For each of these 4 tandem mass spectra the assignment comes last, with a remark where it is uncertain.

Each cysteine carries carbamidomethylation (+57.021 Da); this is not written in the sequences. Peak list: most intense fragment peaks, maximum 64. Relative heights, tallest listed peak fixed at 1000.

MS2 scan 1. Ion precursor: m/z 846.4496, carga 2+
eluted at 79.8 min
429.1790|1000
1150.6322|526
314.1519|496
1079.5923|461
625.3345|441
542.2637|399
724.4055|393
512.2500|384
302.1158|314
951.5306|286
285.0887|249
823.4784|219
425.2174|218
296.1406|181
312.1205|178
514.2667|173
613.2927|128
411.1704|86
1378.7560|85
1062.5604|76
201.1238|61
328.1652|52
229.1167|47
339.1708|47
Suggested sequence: (fo)-VWDLAQQVVLSSYR
ID confidence: probable
PTMs: formylation on the N-terminus; Bond coverage: 10 of 13; Protein match: Methylosome protein WDR77 (WDR77, Q9BQA1); Protein positions: 151-164
Assigned peaks: 201.1238: LS internal, 296.1406: b2-H2O, 302.1158: WD internal, 314.1519: b2, 328.1652: AQQ internal, 411.1704: b3-H2O, 425.2174: y3, 429.1790: b3, 512.2500: y4, 514.2667: a4, 542.2637: b4, 625.3345: y5, 724.4055: y6, 823.4784: y7, 951.5306: y8, 1062.5604: y9-NH3, 1079.5923: y9, 1150.6322: y10, 1378.7560: y12

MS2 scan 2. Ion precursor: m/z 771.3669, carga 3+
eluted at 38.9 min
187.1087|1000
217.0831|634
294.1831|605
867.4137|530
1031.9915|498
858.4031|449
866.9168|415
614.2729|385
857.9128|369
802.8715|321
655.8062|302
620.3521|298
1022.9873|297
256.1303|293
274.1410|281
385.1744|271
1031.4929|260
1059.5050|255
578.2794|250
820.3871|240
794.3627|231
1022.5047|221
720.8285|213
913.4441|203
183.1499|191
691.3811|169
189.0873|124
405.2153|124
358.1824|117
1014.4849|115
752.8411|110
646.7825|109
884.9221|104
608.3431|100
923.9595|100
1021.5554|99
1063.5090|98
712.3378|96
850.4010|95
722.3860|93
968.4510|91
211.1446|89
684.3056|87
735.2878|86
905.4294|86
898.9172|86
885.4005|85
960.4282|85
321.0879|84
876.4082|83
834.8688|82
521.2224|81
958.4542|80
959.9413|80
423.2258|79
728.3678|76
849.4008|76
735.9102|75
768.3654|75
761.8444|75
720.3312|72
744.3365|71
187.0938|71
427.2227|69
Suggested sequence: SVSELPIM(ox)HQDWLNGKEFK + a calcium ion in place of two protons (+37.947 Da) (site open)
ID confidence: probable
Assigned peaks: 187.1087: b2, 256.1303: b3-H2O, 274.1410: b3, 294.1831: y2, 358.1824: PIM(ox) internal, 385.1744: b4-H2O, 405.2153: y3-H2O, 423.2258: y3, 427.2227: SELP internal, 608.3431: y5, 720.3312: y11^2+, 722.3860: y6, 866.9168: y14-CH4SO^2+, 867.4137: y14-CH4SO^2+ 13C, 898.9172: y14^2+, 1021.5554: y8

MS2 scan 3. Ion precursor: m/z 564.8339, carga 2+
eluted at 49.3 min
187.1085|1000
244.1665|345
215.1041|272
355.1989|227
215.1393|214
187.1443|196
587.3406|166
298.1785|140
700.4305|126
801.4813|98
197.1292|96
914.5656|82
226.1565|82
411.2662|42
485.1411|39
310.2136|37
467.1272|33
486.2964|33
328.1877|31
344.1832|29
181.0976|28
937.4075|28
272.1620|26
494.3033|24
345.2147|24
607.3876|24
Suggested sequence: DVLTITLT(fo)PK
ID confidence: uncertain
Lower-ranked matches: DVLTIT(fo)LTPK (outside chance)
The peaks do not settle the modification site.
Assigned peaks (top candidate): 187.1085: a2, 187.1443: LT-CO internal, 197.1292: LT-H2O internal, 215.1041: b2, 215.1393: LT internal, 226.1565: y2-H2O, 244.1665: y2, 328.1877: b3, 344.1832: TLT(fo) internal, 355.1989: y3-H2O, 486.2964: y4, 587.3406: y5, 700.4305: y6, 801.4813: y7, 914.5656: y8

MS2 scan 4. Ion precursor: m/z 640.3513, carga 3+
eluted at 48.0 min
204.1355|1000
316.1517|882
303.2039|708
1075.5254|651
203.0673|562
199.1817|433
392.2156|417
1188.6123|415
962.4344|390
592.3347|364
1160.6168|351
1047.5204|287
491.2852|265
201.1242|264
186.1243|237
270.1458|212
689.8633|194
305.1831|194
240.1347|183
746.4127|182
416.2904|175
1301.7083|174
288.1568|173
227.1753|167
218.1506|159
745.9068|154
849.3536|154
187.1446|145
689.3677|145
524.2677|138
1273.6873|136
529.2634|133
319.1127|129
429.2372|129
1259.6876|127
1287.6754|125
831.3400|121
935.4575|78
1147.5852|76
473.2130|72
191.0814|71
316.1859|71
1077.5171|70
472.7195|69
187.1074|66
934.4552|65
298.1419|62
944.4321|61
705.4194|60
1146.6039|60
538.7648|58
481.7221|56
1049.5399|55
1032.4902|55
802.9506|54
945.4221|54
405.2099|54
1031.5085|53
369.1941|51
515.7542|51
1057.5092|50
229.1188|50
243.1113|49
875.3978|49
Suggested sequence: SDLLLSGRDW(diox)NTLIVGK
ID confidence: outside chance
Assigned peaks: 186.1243: y2-H2O, 187.1074: y2-NH3, 203.0673: b2, 204.1355: y2, 288.1568: a3, 298.1419: b3-H2O, 303.2039: y3, 316.1517: b3, 416.2904: y4, 429.2372: b4, 689.3677: y12^2+, 689.8633: y12^2+ 13C, 745.9068: y13^2+, 746.4127: y13^2+ 13C

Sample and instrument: organism=Homo sapiens. The study asks which proteins interact with endogenous CDIN1, a protein mutated in congenital dyserythropoietic anaemia type I, in an erythroid cell line. It also characterises the CDIN1–Codanin-1 complex as an RNA nuclease. Affinity purification mass spectrometry used HUDEP-2 cells with endogenously 3xFLAG-tagged CDIN1, compared against untagged wild-type cells. FLAG-M2 magnetic bead immunoprecipitation; on-bead urea denaturation, TCEP reduction, chloroacetamide alkylation, LysC/trypsin digestion, C18 stage tip cleanup (SP3 for detergent-containing samples); LC-MS/MS on Q Exactive. The digestion used trypsin. How were the spectra acquired? On Q Exactive, using HCD.